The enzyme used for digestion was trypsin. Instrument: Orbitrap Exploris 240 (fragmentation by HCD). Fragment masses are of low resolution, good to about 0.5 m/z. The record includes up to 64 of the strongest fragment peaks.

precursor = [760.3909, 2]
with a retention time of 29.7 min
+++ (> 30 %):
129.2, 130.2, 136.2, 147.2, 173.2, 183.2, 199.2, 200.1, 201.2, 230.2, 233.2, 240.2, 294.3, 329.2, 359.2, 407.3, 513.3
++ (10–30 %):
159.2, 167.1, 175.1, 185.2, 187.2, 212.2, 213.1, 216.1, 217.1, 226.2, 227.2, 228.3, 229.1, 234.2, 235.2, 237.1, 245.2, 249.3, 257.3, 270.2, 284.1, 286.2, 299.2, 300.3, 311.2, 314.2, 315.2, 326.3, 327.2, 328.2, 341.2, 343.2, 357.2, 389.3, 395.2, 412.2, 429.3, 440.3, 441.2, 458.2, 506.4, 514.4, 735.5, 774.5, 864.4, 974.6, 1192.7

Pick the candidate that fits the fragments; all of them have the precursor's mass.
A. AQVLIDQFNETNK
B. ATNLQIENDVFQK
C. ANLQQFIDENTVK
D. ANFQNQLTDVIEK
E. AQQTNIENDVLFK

Option E: AQQTNIENDVLFK. Ion types: b and y; matched: 5 for A, 3 for B, 2 for C, 2 for D and 10 for E.

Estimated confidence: firm, 99%
Labelled peaks: 147.2 y1 | 294.3 y2 | 407.3 y3 | 506.4 y4 | 735.5 y6 | 864.4 y7 | 1192.7 y10 | 200.1 b2 | 328.2 b3 | 429.3 b4 | 129.2 y1-H2O | 389.3 y3-H2O | 183.2 b2-NH3 | 311.2 b3-NH3 | 412.2 b4-NH3